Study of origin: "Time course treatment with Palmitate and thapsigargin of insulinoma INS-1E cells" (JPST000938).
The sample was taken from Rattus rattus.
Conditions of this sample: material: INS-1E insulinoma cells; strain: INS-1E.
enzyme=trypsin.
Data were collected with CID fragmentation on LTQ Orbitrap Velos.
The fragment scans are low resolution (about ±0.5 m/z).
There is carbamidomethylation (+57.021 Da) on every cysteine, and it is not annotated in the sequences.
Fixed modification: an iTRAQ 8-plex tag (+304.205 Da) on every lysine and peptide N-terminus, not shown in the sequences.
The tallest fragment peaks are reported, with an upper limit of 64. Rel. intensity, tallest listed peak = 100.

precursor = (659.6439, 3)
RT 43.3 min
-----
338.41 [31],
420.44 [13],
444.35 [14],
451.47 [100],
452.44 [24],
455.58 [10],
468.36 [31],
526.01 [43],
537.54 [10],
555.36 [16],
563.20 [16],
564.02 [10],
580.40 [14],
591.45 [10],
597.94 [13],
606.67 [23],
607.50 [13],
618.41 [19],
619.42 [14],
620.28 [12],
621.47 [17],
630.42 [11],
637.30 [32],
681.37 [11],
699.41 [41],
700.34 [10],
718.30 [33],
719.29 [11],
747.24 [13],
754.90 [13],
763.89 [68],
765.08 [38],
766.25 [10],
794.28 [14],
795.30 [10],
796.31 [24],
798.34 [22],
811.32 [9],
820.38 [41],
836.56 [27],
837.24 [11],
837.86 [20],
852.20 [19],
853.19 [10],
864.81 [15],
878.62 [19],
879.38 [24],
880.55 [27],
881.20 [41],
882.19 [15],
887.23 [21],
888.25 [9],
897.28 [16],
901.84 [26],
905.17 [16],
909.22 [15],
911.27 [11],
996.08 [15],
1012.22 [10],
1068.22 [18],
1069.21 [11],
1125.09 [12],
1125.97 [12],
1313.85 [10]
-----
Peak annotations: 338.41 [y2], 451.47 [y3], 452.44 [y3 isotope], 468.36 [b1], 555.36 [b2], 563.20 [b6++ or y4-NH3], 580.40 [y4], 597.94 [b7-H2O++], 606.67 [b7++], 630.42 [y10++], 637.30 [y5], 699.41 [b9++], 718.30 [b3], 719.29 [b3 isotope], 763.89 [b10++], 820.38 [b11++], 852.20 [y7], 853.19 [y7 isotope], 881.20 [b4], 882.19 [b4 isotope], 901.84 [b12++]
Leading candidate: YSYYDESQGEIYR (confidence 99%)
Modifications: only the fixed ones
Molecular formula: C82[13C]7H125N20[15N]O30
Calculated mass: 1975.9106 Da
Matched intensity: 48%
Bond coverage: 11 of 12
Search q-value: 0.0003
Neutral mass: 1975.910 Da
Residues whose order the peaks leave open: D5-E6